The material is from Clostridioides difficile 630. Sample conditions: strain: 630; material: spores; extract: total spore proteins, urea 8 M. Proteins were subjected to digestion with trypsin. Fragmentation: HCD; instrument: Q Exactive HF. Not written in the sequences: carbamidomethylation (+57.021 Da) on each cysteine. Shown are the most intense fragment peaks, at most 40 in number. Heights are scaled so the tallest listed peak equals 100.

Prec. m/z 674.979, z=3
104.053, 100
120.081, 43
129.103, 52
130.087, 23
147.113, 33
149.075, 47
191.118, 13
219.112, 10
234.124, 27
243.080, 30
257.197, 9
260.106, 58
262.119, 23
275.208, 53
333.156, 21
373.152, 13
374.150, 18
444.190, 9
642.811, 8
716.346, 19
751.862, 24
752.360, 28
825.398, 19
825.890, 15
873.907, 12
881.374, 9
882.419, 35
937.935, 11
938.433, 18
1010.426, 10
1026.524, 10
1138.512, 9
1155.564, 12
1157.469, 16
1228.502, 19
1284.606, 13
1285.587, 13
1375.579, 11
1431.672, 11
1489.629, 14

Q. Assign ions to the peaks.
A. 147.113 (y1); 275.208 (y2); 1026.524 (y8); 1155.564 (y9); 1284.606 (y10); 642.811 (y10^2); 1431.672 (y11); 716.346 (y11^2); 751.862 (y12^2); 825.398 (y13^2); 882.419 (y14^2); 260.106 (b2); 374.150 (b3); 129.103 (y1-H2O); 130.087 (y1-NH3); 257.197 (y2-H2O); 873.907 (y14-NH3^2); 937.935 (y15-NH3^2); 243.080 (b2-NH3); 191.118 (internal-FA-CO); 219.112 (internal-FA); 234.124 (internal-NF-CO); 262.119 (internal-NF); 333.156 (internal-NFA); 104.053 (immonium M); 120.081 (immonium F); 752.360 (y12^2 iso1); 938.433 (y15-NH3^2 iso1)

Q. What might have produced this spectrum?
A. MQNFAFEESYRETDKK 99%